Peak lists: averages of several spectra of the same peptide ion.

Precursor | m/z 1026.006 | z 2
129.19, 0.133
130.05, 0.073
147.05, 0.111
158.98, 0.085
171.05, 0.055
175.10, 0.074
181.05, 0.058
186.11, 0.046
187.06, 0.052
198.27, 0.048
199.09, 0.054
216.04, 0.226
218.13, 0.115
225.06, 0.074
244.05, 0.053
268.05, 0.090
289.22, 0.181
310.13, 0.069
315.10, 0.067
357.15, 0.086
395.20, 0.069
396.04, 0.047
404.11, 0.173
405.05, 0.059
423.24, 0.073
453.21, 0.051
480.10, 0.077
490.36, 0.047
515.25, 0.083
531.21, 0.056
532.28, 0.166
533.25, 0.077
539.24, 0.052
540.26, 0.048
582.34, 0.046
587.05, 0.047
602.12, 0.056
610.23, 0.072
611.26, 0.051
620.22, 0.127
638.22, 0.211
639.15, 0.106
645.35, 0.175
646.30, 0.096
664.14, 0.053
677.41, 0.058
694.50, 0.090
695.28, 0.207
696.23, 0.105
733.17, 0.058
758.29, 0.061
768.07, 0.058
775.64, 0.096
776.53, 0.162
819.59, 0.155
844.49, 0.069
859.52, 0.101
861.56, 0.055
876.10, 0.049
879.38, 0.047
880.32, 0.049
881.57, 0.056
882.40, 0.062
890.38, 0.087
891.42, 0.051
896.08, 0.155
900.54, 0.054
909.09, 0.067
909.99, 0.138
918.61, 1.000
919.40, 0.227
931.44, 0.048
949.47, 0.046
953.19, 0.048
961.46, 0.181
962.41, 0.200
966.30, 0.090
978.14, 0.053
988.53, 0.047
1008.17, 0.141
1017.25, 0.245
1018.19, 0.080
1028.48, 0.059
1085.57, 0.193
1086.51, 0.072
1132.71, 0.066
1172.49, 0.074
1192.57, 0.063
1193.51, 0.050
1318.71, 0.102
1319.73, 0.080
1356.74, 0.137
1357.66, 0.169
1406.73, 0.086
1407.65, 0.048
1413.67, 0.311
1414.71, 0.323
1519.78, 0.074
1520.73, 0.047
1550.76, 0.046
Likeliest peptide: SQPTSHGPSSPETLLQDAAK
Certainty: confident
Formula: C86H139N25O33
Calculated mass: 2049.9967 Da
Explained intensity: 54%
Cleavages seen: 16 of 19
Residues whose order the peaks leave open: S1-Q2, P3-T4, P8-S9
Peak identities:
ion	m/z
y18++	918.61
y14+ isotope	1414.71
y14+	1413.67
p-H2O++	1017.25
b2+	216.04
b6+	638.22
b7+	695.28
y10+	1085.57
y3+	289.22
y6+	645.35
y4+	404.11
y5+	532.28
y16++	819.59
y13+	1356.74
b6-H2O+	620.22
y2+	218.13
y1+	147.05
b6+ isotope	639.15
b7+ isotope	696.23
y8+	859.52
y6+ isotope	646.30
b10+	966.30
b14+	1406.73
y5-NH3+	515.25
y5+ isotope	533.25
b15+	1519.78
a6+	610.23
y10+ isotope	1086.51
b12+	1192.57
y7+	758.29
y4+ isotope	405.05
b7-H2O+	677.41
b2-NH3+	199.09
b12+ isotope	1193.51
b14+ isotope	1407.65
b9+	879.38
y9+	988.53
b15+ isotope	1520.73
b10-NH3+	949.47
y15+	1550.76

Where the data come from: Sampled organism(s): Zea mays. The spectra were recorded with HCD fragmentation. Fragments were measured at unit resolution, so match them within 0.5 m/z.